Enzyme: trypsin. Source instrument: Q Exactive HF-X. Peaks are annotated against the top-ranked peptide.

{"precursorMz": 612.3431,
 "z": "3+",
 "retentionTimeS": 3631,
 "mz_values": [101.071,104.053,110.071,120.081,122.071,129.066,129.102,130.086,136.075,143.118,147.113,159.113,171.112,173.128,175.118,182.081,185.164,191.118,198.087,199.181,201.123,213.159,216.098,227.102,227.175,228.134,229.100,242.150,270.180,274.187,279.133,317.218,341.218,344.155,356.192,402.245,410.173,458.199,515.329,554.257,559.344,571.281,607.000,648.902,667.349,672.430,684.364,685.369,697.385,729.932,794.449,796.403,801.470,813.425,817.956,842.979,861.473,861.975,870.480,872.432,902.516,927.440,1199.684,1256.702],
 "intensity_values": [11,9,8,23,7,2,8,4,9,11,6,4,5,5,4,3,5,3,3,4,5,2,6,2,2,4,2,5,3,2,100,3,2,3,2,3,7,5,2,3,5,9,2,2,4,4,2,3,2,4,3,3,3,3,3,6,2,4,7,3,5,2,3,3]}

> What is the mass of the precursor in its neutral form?
From (m/z − 1.00728) × 3 we get 1834.007 Da.

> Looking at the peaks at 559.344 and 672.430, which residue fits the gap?
The difference is 113.086, which corresponds to leucine or isoleucine (L/I), residue mass 113.084.

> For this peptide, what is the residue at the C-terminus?
Lysine (K).

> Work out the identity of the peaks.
{"147.113": "y1", "317.218": "y3", "159.113": "y3++", "559.344": "y5", "672.430": "y6", "801.470": "y7", "902.516": "y8", "1199.684": "y11", "1256.702": "y12", "697.385": "y13++", "817.956": "y16++", "861.473": "y17++", "201.123": "b2", "129.102": "y1-H2O", "130.086": "y1-NH3", "173.128": "a2", "110.071": "H immonium", "861.975": "y17++ isotope"}

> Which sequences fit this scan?
LSLGAHGPTVTEILEGLK
Certainty: confident
Alternative assignments: nothing close

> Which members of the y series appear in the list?
y1, y3, y5, y6, y7, y8, y11, y12, y13, y16 and y17.